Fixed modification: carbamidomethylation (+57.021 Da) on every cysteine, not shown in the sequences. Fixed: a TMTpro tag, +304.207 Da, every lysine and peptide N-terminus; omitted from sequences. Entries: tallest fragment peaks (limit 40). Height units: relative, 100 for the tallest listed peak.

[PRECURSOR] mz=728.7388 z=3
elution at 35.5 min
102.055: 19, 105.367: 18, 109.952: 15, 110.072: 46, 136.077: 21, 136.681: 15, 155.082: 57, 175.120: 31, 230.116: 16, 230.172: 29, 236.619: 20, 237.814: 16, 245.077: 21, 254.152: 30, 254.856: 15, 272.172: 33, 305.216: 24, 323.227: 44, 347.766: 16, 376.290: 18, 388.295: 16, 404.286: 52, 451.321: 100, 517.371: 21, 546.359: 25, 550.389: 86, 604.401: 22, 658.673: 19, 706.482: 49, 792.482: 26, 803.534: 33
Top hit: VLSSTSEEDEPGVVK - very strong, 99%
Modifications: only the fixed ones; Chemical formula: C82[13C]14H160N18[15N]4O34; Theoretical neutral mass: 2183.1818 Da; Matched intensity: 59%; Bonds covered: 8 of 14; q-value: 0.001; Protein: Nuclear receptor coactivator 7 (Ncoa7, Q6DFV7); Protein's organism: Mus musculus; Observed mass: 2183.195 Da; Order not shown by the fragments: S4-T5, S6-E10, G12-V13
Matched peaks:
451.321  y1
550.389  y2
155.082  internal PG
404.286  b1
706.482  y4
803.534  y5
254.152  internal PGV
792.482  b5
305.216  whole tag
604.401  b3
245.077  internal ED
517.371  b2
102.055  imm E
376.290  a1

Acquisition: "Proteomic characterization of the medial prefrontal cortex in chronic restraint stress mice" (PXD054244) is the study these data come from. The sample material stems from Mus musculus. Conditions of this sample: material: medial prefrontal cortex. Protease used: trypsin. Which instrument? Orbitrap Fusion Lumos.